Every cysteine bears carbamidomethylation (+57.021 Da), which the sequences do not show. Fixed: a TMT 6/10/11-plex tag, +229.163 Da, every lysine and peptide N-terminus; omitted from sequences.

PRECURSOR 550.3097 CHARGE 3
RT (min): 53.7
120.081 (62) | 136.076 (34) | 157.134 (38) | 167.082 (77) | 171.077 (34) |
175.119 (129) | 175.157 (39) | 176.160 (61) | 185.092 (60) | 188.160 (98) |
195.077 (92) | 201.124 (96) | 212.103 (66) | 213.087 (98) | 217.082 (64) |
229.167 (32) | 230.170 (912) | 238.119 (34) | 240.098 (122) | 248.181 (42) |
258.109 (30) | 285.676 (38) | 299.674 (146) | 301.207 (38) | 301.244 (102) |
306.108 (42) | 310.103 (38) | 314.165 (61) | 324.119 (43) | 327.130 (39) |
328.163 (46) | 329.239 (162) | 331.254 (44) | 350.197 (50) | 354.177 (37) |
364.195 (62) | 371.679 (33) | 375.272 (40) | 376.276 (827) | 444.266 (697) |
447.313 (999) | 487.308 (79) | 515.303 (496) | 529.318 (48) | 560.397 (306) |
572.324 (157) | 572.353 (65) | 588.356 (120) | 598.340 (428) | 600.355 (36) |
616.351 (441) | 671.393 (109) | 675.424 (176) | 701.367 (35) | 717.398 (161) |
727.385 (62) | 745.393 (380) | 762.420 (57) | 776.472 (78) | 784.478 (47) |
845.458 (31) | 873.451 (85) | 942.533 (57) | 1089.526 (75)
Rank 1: VDATEQTDLAK (99%)
Modifications: only the fixed ones
Protein match: Protein disulfide-isomerase A4 (Pdia4, P08003)
Location: 228-238
Organism: Mus musculus
Measured neutral mass: 1647.907 Da
Assigned peaks: 217.082 [int TD]; 230.170 [tag ion]; 240.098 [int EQ-H2O]; 258.109 [int EQ]; 301.244 [a1]; 329.239 [b1]; 376.276 [y1]; 444.266 [b2]; 447.313 [y2]; 487.308 [a3]; 515.303 [b3]; 560.397 [y3]; 588.356 [a4]; 598.340 [b4-H2O]; 616.351 [b4]; 675.424 [y4]; 717.398 [a5]; 727.385 [b5-H2O]; 745.393 [b5]; 776.472 [y5]; 845.458 [a6]; 873.451 [b6]; 1089.526 [b8]
Further peaks fit a co-eluting peptide: AIDAALAAR [z=2] - 175.119 [y1]; 529.318 [b3]; 572.353 [y6]; 600.355 [b4]; 671.393 [b5]; 784.478 [b6]

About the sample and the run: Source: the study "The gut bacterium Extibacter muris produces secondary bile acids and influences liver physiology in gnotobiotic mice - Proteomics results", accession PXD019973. Source organism: Mus musculus. Sample conditions: material: liver. Enzyme: trypsin. The instrument used was Q Exactive HF.